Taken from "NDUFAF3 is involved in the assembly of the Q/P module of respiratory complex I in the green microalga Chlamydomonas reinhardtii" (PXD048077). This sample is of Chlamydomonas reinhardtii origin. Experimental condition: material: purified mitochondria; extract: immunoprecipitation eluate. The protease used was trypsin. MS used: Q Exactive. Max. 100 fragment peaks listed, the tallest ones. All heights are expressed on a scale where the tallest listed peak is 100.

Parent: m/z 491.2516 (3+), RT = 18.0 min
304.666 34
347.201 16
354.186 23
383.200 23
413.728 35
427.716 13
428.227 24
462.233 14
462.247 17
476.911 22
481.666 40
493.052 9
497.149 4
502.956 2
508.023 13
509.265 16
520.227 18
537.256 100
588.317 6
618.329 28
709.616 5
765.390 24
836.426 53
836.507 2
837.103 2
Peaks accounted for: 347.201 [y3 +ATR]; 462.233 [y4 +D]; 618.329 [y6 +GV]; 765.390 [y7 +F]; 383.200 [y7 2+]; 836.426 [y8 +A]; 537.256 [b5]; 354.186 [b7 2+ +VA]; 427.716 [b8 2+ +F]; 520.227 [b5-NH3]
First choice: AGRDHVAFGVDATR 90%
PTMs: none; Chemical formula: C62H98N22O20; Precursor mass error: +0.1 ppm; Matched intensity: 58%; Protein match: Uncharacterized protein (CHLRE_12g509750v5, A8IKI9); Residues: 151-164; Protein's organism: Chlamydomonas reinhardtii